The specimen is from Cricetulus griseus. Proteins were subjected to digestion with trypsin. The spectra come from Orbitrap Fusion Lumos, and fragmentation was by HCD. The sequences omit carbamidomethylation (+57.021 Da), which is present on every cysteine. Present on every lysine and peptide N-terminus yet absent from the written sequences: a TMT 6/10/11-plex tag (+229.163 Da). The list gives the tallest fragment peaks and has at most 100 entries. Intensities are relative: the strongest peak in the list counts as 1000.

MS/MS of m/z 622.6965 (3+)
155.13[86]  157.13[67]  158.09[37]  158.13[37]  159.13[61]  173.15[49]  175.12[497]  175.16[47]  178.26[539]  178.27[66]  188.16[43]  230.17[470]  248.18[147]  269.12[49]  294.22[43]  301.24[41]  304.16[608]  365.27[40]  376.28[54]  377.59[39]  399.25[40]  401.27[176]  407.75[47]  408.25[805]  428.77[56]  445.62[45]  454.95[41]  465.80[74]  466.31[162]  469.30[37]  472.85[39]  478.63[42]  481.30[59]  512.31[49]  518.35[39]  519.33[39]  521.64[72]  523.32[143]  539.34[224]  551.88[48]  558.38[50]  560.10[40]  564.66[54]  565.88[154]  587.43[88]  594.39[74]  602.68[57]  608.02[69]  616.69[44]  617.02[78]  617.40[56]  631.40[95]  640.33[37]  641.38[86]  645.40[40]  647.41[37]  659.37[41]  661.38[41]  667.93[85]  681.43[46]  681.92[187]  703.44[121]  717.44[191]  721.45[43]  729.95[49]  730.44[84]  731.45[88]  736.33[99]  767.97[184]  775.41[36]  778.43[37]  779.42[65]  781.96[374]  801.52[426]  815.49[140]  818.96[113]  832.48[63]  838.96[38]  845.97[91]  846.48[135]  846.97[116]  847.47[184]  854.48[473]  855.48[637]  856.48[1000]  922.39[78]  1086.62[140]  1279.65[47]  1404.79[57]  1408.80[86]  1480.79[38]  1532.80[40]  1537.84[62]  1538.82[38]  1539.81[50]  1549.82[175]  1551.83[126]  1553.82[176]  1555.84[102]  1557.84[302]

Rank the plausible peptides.
KKGEMTAEER (prob. 0.99)

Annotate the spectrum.
y1 (175.12), y2 (304.16), y6 (736.33), y8 (922.39), y9 (1279.65), y9 2+ (640.33), b1 (587.43), b1 2+ (294.22), b2 2+ (472.85), b4 2+ (565.88), b5 2+ (631.40), b6 2+ (681.92), b7 2+ (717.44), b8 2+ (781.96), b9 2+ (846.48), y1-NH3 (158.09), prec-H2O 3+ (616.69), prec-NH3 3+ (617.02), cleaved tag (230.17)

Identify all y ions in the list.
y1, y2, y6, y8 and y9.

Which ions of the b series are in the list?
b1, b2, b4, b5, b6, b7, b8 and b9.

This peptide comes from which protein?
Probable ATP-dependent RNA helicase DDX27 (Ddx27, A0A8C2M796), residues 683 to 692 (shared; other genes: 1).

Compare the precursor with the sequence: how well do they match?
The m/z calculates to 622.6956, so the error is +1.5 ppm.